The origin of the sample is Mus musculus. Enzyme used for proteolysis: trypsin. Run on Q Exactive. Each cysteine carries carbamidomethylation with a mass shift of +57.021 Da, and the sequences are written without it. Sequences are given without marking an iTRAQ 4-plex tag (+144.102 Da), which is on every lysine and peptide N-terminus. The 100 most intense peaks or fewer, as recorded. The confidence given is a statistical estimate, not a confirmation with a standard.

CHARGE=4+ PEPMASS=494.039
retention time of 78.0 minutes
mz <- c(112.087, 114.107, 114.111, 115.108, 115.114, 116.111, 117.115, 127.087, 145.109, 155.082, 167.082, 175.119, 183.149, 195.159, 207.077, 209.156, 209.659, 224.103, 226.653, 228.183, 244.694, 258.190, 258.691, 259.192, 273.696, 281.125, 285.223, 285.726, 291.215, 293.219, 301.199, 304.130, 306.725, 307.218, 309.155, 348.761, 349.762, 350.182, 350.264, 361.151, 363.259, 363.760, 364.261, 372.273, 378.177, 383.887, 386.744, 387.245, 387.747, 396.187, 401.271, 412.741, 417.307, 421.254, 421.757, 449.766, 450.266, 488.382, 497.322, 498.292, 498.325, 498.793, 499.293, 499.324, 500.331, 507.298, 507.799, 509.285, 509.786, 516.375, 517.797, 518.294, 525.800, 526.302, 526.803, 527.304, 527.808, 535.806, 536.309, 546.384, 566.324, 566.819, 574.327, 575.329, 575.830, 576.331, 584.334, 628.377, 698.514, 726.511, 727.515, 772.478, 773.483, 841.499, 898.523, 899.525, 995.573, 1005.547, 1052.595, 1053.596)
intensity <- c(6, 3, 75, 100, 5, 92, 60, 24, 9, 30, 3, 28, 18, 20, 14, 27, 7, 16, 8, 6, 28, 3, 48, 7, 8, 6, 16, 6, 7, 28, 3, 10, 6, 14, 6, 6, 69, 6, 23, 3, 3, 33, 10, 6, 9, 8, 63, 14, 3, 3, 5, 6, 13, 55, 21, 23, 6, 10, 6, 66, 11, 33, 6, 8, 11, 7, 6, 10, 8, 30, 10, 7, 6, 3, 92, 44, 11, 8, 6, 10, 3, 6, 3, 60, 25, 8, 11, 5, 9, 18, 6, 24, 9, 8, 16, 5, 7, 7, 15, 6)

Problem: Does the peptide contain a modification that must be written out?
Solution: Yes. On the peptide: phosphorylation on S9.

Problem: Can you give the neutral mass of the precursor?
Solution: Neutral mass: 1972.127 Da; formula: (m/z − 1.00728) × 4.

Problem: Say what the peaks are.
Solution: 115.108 reporter ion, 526.803 y9-H3PO4 2+, 116.111 reporter ion, 114.111 reporter ion, 498.292 y8-H3PO4 2+, 386.744 y5 2+, 575.329 y10-H3PO4 2+, 117.115 reporter ion, 421.254 y6-H3PO4 2+, 258.691 b2 2+, 527.304 y9-H3PO4 2+ 13C, 363.760 b4 2+, 498.793 y8-H3PO4 2+ 13C, 516.375 b2, 155.082 PG internal, 175.119 y1, 209.156 b1 2+, 575.830 y10-H3PO4 2+ 13C, 127.087 PG-CO internal, 772.478 y5, 449.766 y7-H3PO4 2+, 421.757 y6-H3PO4 2+ 13C, 726.511 b4, 898.523 y7-H3PO4, 1052.595 y9-H3PO4, 307.218 b3 2+, 387.245 y5 2+ 13C, 417.307 b1, 527.808 y9-H3PO4 2+ 13C2, 488.382 a2, 364.261 b4 2+ 13C, 546.384 y3, 698.514 a4, 145.109 whole tag, 773.483 y5 13C, 841.499 y6-H3PO4, 576.331 y10-H3PO4 2+ 13C2, 273.696 y3 2+, 259.192 b2 2+ 13C, 209.659 b1 2+ 13C, 995.573 y8-H3PO4, 1053.596 y9-H3PO4 13C, 499.293 y8-H3PO4 2+ 13C2, 727.515 b4 13C, 309.155 PGPG internal, 450.266 y7-H3PO4 2+ 13C, 112.087 R-NH3 immonium, 372.273 VK internal, 899.525 y7-H3PO4 13C, 115.114 reporter ion, 114.107 reporter ion, 387.747 y5 2+ 13C2

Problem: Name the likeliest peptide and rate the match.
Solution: KVPLPGPGS(ph)PEVKR - 0.99

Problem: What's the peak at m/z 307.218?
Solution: The peak at m/z 307.218 belongs to b3 2+, i.e. the first 3 residues (KVP), charge 2+.